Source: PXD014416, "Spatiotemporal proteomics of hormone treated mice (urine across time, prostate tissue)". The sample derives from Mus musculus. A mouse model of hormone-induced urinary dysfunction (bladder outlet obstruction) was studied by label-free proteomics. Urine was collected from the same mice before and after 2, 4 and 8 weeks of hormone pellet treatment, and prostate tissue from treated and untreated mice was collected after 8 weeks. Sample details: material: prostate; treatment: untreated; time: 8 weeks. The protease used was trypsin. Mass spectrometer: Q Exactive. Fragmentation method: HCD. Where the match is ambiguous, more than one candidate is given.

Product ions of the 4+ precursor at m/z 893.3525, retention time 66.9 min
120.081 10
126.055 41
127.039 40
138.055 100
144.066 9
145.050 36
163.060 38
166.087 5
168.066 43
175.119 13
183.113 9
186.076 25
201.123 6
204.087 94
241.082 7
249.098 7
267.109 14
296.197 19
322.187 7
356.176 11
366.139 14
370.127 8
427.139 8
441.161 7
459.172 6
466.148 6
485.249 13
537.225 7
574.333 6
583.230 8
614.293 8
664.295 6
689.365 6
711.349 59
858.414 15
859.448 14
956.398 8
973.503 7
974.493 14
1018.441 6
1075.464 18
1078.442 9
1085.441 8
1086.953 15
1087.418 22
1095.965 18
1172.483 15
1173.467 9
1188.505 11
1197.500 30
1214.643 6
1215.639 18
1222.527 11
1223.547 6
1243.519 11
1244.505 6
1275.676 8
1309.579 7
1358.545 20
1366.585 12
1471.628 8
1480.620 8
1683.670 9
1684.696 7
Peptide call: EHC(cam)GVQN(HexNAc2Hex6)GSFGC(cam)FPEYFR at M+1 (90%)
Elemental formula: C148H217N29O69S2
Calculated monoisotopic mass: 3568.3804 Da
Bond coverage: 15 of 17
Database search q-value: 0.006
Protein match: Mucin-2 (Fcgbpl1, E9PVG8)
Precursor neutral mass: 3569.381 Da (M+1 peak)
Marked peaks:
m/z 175.119: y1
m/z 322.187: y2
m/z 485.249: y3
m/z 614.293: y4
m/z 711.349: y5
m/z 356.176: y5(2+)
m/z 858.414: y6
m/z 1018.441: y7
m/z 1075.464: y8
m/z 1222.527: y9
m/z 1309.579: y10
m/z 1366.585: y11
m/z 1480.620: y12
m/z 267.109: b2
m/z 427.139: b3
m/z 583.230: b5
m/z 1173.467: b11
m/z 249.098: b2-H2O
m/z 466.148: b4-H2O
m/z 138.055: ox HexNAc fragment
m/z 144.066: ox HexNAc fragment
m/z 168.066: ox HexNAc-2H2O
m/z 186.076: ox HexNAc-H2O
m/z 204.087: ox HexNAc
m/z 366.139: ox HexHexNAc
m/z 1095.965: Y0(2+)
m/z 1197.500: Y1(2+)
m/z 120.081: F immonium